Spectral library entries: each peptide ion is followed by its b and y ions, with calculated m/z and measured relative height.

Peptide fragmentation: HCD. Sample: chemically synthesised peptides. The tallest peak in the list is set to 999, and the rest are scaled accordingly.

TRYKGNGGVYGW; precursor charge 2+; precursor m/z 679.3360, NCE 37
[205.097:784] [y1] [258.156:220] [b2] [262.119:999] [y2] [360.693:47] [b6(2+)]
[389.204:51] [b7(2+)] [417.714:136] [b8(2+)] [421.219:78] [b3] [425.182:164] [y3]
[467.249:106] [b9(2+)] [548.780:36] [b10(2+)] [549.314:226] [b4] [606.336:104] [b5]
[720.379:190] [b6] [777.400:141] [b7] [834.422:552] [b8] [933.490:573] [b9]
[1096.553:179] [b10] [1153.575:196] [b11]

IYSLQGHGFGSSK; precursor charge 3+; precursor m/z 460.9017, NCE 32
[147.113:857] [y1] [234.145:158] [y2] [277.155:245] [b2] [321.177:82] [y3]
[360.177:134] [y7(2+)] [378.198:122] [y4] [452.717:371] [y9(2+)] [502.253:81] [b9(2+)]
[509.259:379] [y10(2+)] [552.775:999] [y11(2+)] [582.288:416] [y6] [634.307:673] [y12(2+)]
[719.347:225] [y7] [776.369:684] [y8] [904.427:223] [y9]

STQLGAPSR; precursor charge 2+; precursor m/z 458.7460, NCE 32
[175.119:391] [y1] [189.087:137] [b2] [317.146:109] [b3] [359.204:551] [y3]
[430.241:131] [y4] [487.262:999] [y5] [600.346:460] [y6] [728.405:172] [y7]

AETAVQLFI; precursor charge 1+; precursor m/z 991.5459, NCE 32
[201.087:409] [b2] [279.170:290] [y2] [302.135:999] [b3] [472.240:703] [b5]
[713.383:327] [b7]

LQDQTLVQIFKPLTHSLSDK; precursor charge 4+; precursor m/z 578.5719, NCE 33
[147.113:185] [y1] [242.150:876] [b2] [262.140:71] [y2] [343.677:146] [y6(2+)]
[349.172:202] [y3] [357.177:172] [b3] [394.201:60] [y7(2+)] [424.903:36] [y11(3+)]
[462.256:104] [y4] [462.598:27] [y12(3+)] [485.235:40] [b4] [499.269:534] [y9(2+)]
[505.284:47] [y13(3+)] [538.307:231] [y14(3+)] [549.288:327] [y5] [563.317:261] [y10(2+)]
[576.001:59] [y15(3+)] [586.283:150] [b5] [609.684:68] [y16(3+)] [636.851:300] [y11(2+)]
[652.370:33] [y17(3+)] [686.347:168] [y6] [690.713:80] [y18(3+)] [693.393:410] [y12(2+)]
[699.367:156] [b6] [722.392:72] [b19(3+)] [757.422:662] [y13(2+)] [787.394:130] [y7]
[798.436:114] [b7] [806.956:816] [y14(2+)] [863.499:403] [y15(2+)] [900.479:65] [y8]
[914.022:684] [y16(2+)] [978.052:28] [y17(2+)] [997.531:999] [y9] [1125.626:110] [y10]
[1272.695:159] [y11] [1385.779:32] [y12]

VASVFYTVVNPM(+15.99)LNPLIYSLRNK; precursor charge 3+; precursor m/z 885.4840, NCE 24
[147.113:178] [y1] [171.113:386] [b2] [258.145:480] [b3] [357.213:162] [b4]
[504.282:243] [b5] [780.436:355] [y6] [787.940:999] [y13(2+)] [844.961:580] [y14(2+)]
[894.495:845] [y15(2+)] [944.030:586] [y16(2+)] [994.554:918] [y17(2+)] [1076.085:685] [y18(2+)]
[1149.619:550] [y19(2+)]

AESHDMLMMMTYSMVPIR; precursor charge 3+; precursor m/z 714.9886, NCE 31
[175.119:219] [y1] [385.256:493] [y3] [484.324:304] [y4] [523.709:69] [b9(2+)]
[540.205:67] [b5] [615.365:389] [y5] [639.753:29] [b11(2+)] [671.245:130] [b6]
[702.397:999] [y6] [784.329:336] [b7] [865.460:540] [y7] [915.370:566] [b8]
[966.508:414] [y8] [1046.410:386] [b9] [1097.548:154] [y9] [1177.451:101] [b10]
[1228.589:98] [y10]

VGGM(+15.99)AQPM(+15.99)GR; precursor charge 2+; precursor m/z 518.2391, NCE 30
[157.097:60] [b2] [175.119:73] [y1] [214.119:96] [b3] [232.140:59] [y2]
[361.154:114] [b4] [379.176:28] [y3] [411.683:46] [y7(2+)] [432.191:48] [b5]
[440.194:57] [y8(2+)] [468.705:57] [y9(2+)] [476.229:999] [y4] [560.250:89] [b6]
[604.287:244] [y5] [675.324:366] [y6] [804.338:7] [b8] [822.360:14] [y7]
[879.381:50] [y8] [936.403:153] [y9]

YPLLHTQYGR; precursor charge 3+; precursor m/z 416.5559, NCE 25
[175.119:10] [y1] [232.140:18] [y2] [261.123:35] [b2] [312.659:28] [y5(2+)]
[363.203:4] [b6(2+)] [374.207:3] [b3] [381.188:194] [y6(2+)] [395.204:74] [y3]
[437.730:173] [y7(2+)] [494.272:292] [y8(2+)] [523.262:64] [y4] [542.799:999] [y9(2+)]
[624.310:144] [y5] [761.369:132] [y6] [874.453:76] [y7] [987.537:12] [y8]

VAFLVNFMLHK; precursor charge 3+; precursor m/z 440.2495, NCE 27
[147.113:112] [y1] [171.113:527] [b2] [264.652:6] [y4(2+)] [284.172:328] [y2]
[318.181:165] [b3] [338.186:38] [y5(2+)] [395.207:101] [y6(2+)] [397.256:207] [y3]
[431.265:133] [b4] [444.742:299] [y7(2+)] [501.284:445] [y8(2+)] [528.296:257] [y4]
[530.334:20] [b5] [574.818:561] [y9(2+)] [610.336:366] [y10(2+)] [644.377:11] [b6]
[675.365:307] [y5] [789.408:923] [y6] [888.476:999] [y7] [1001.560:280] [y8]